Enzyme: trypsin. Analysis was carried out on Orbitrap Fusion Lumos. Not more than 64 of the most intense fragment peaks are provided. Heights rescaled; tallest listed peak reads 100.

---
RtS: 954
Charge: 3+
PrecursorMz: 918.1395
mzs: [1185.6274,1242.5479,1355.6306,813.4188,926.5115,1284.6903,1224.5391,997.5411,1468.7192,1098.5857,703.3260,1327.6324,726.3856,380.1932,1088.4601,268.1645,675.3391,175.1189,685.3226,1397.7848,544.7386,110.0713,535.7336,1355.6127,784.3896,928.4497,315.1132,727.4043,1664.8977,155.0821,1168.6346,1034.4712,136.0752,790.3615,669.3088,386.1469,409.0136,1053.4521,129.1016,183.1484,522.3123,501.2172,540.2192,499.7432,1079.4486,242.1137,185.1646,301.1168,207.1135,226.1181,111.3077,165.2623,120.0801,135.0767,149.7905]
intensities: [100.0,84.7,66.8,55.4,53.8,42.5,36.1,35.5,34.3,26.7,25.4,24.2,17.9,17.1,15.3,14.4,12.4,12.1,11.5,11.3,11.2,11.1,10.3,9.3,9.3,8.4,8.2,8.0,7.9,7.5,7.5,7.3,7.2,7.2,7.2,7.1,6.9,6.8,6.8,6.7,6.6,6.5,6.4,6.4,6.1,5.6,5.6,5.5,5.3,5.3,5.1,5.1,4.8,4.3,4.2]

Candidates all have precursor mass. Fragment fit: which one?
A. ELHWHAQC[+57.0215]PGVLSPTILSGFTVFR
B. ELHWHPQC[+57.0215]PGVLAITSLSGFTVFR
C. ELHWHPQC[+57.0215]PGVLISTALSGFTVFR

ELHWHPQC[+57.0215]PGVLISTALSGFTVFR (C). b and y ions matched to peaks: 7 for A, 11 for B and 15 for C.

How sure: firm
Labelled peaks:
1185.6274: y11
1242.5479: b10
813.4188: y7
926.5115: y8
1224.5391: b10-H2O
997.5411: y9
1098.5857: y10
703.3260: b5
726.3856: y6
380.1932: b3
1088.4601: b8
675.3391: a5
175.1189: y1
685.3226: b5-H2O
544.7386: b8^2
110.0713: immonium H
535.7336: b8-H2O^2
784.3896: b13^2
928.4497: b7
315.1132: internal-C[+57.0215]PG
155.0821: internal-PG
386.1469: internal-PQC[+57.0215]
522.3123: y4
540.2192: internal-PQC[+57.0215]PG
226.1181: internal-PQ
120.0801: immonium F